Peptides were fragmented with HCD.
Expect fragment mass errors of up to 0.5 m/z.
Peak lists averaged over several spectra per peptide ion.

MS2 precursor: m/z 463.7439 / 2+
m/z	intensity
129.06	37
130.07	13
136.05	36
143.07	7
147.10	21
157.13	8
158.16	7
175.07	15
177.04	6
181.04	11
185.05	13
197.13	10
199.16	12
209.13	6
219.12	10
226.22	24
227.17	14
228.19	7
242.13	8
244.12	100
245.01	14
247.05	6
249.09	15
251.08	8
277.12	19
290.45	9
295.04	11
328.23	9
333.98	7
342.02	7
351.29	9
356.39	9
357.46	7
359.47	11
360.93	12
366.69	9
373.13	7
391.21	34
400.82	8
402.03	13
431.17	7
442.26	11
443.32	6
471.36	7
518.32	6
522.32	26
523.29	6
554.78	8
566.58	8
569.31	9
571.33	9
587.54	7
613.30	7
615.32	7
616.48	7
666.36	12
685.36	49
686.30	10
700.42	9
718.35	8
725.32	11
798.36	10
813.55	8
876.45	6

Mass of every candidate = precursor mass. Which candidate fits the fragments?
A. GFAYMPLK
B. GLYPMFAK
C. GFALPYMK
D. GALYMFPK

D fits best. Match counts for b and y ions: 3 for A, 4 for B, 1 for C and 8 for D.

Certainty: firm, 99%
Fragment assignments: b2 (129.06), immonium Y (136.05), y1 (147.10), y2-H2O (226.22), b3 (242.13), y2 (244.12), y3-H2O (373.13), y3 (391.21), b5-H2O (518.32), y4 (522.32), y4 13C (523.29), y5 (685.36), y5 13C (686.30), y6 (798.36)